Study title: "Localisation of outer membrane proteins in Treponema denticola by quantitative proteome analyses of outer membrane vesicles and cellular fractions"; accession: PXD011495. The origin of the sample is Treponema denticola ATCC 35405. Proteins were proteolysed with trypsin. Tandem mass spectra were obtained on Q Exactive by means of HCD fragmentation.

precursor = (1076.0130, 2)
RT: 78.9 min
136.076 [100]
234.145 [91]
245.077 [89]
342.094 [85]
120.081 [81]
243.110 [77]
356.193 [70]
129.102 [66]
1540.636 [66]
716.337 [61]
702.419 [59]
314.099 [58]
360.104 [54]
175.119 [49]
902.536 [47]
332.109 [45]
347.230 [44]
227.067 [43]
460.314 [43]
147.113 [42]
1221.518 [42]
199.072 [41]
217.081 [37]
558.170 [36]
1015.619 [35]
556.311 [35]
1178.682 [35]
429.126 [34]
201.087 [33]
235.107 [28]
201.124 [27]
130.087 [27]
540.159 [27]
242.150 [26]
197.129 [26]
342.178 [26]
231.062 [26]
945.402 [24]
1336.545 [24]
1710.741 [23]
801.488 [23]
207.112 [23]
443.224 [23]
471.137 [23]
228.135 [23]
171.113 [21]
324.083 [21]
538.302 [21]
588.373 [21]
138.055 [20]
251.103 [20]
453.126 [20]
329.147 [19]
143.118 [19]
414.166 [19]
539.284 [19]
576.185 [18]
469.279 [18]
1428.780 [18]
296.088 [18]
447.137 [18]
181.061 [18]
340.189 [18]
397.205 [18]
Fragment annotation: 136.076 (Imm-Y), 234.145 (y2), 245.077 (b2), 342.094 (b3-H2O), 120.081 (Imm-F), 243.110 (int NQ), 356.193 (int NQL), 129.102 (y1-H2O), 702.419 (y6), 360.104 (b3), 902.536 (y8), 332.109 (a3), 347.230 (y3), 227.067 (b2-H2O), 460.314 (y4), 147.113 (y1), 217.081 (a2), 558.170 (b5-H2O), 1015.619 (y9), 1178.682 (y10), 235.107 (int SF), 201.124 (int TV), 130.087 (y1-NH3), 242.150 (int QL), 342.178 (int VNQ), 231.062 (int DD), 801.488 (y7), 207.112 (int SF-CO), 443.224 (int TVNQ), 471.137 (b4-H2O), 588.373 (y5), 251.103 (int SY), 414.166 (int SYY), 576.185 (b5), 469.279 (int NQLI), 1428.780 (y12), 447.137 (int DDES)
Candidate: EDDESFSYYLTVNQLISK (very strong, 99%)
Chemical formula: C96H143N21O35 | Theoretical neutral mass: 2150.0055 Da | Precursor mass error: +2.7 ppm | Explained intensity: 66% | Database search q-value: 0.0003 | Protein match: Uncharacterized protein (TDE_0889, Q73PB0) | Location: 28-45 | Protein's organism: Treponema denticola | Residues the ladder does not order: E1-D2, E4-S5, S7-Y8